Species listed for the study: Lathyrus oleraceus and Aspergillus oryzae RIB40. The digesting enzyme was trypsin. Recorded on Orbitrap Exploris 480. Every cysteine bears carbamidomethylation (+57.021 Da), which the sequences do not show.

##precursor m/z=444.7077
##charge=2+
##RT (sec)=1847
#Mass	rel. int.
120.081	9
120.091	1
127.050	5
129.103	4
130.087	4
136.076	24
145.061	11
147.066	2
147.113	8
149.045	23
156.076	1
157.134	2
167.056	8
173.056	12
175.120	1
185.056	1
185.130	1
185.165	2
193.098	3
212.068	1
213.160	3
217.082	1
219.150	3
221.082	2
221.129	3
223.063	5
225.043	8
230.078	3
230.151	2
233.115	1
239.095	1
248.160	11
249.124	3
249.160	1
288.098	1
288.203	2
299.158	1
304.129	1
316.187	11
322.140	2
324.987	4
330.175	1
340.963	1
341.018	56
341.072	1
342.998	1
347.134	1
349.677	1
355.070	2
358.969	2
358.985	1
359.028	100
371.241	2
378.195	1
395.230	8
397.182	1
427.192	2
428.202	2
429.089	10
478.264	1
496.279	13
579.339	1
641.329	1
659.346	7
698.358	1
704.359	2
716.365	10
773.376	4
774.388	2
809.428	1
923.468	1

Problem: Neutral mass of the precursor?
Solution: The m/z less the proton mass (1.00728), all multiplied by 2, is 887.401 Da.

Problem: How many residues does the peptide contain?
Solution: 8 residues long.

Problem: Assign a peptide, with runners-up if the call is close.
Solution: DGGYTFTK
Estimated confidence: almost certain, 99%

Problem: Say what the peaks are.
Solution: 120.08 F immonium | 129.10 y1-H2O+ | 130.09 y1-NH3+ | 136.08 Y immonium | 145.06 a2+ | 147.11 y1+ | 173.06 b2+ | 212.07 b3-H2O+ | 230.08 b3+ | 230.15 y2-H2O+ | 248.16 y2+ | 304.13 internal GYT-H2O | 322.14 internal GYT | 330.18 y5++ | 349.68 y6-H2O++ | 395.23 y3+ | 478.26 y4-H2O+ | 496.28 y4+ | 641.33 y5-H2O+ | 659.35 y5+ | 698.36 y6-H2O+ | 716.37 y6+
Probably mixed in: FVYNTEAHPVR (3+), giving 175.12 y1+ | 371.24 y3+ | 579.34 y5+ | 809.43 y7+ | 923.47 y8+